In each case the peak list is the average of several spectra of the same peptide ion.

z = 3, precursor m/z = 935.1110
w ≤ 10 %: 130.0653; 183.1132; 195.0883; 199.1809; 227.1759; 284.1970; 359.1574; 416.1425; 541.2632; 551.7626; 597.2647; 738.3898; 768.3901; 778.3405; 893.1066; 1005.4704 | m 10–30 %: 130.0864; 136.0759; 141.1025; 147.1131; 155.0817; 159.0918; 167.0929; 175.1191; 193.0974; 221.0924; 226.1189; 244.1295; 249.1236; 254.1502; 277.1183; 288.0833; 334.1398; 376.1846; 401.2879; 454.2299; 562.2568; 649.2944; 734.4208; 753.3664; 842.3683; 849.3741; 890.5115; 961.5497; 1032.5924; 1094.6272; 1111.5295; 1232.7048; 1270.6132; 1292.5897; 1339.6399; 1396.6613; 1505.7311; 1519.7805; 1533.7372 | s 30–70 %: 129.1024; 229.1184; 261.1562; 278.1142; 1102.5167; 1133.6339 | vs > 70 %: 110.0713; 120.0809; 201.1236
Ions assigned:
y1 +K 147.1131
y2 +N 261.1562
y5 +SWD 649.2944
y6 +E 778.3405
y7 +A 849.3741
y9 +GV 1005.4704
y10 +P 1102.5167
y10 2+ 551.7626
y12 +PA 1270.6132
b2 +DL 229.1184
b3 +F 376.1846
b5 +EG 562.2568
b10 1111.5295
b12 +LD 1339.6399
b13 +G 1396.6613
y1-H2O 129.1024
y1-NH3 130.0864
y2-NH3 244.1295
y3-NH3 359.1574
a2 201.1236
int(PG) 155.0817
int(GH-CO) 167.0929
int(GH) 195.0883
int(LL-CO) 199.1809
int(APG) 226.1189
int(LL) 227.1759
int(FE-CO) 249.1236
int(PGV) 254.1502
int(FE) 277.1183
int(GLL) 284.1970
int(FEG) 334.1398
int(PGVAE) 454.2299
int(PGVAES) 541.2632
immonium H 110.0713
immonium F 120.0809
immonium W 159.0918
Candidate: DLFEGLLVSDLDGHPAPGVAESWDNK plus a sodium ion in place of a proton (+21.982 Da), site not determined
ID confidence: very strong

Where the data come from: Source organism: Escherichia coli. Fragmentation used: HCD.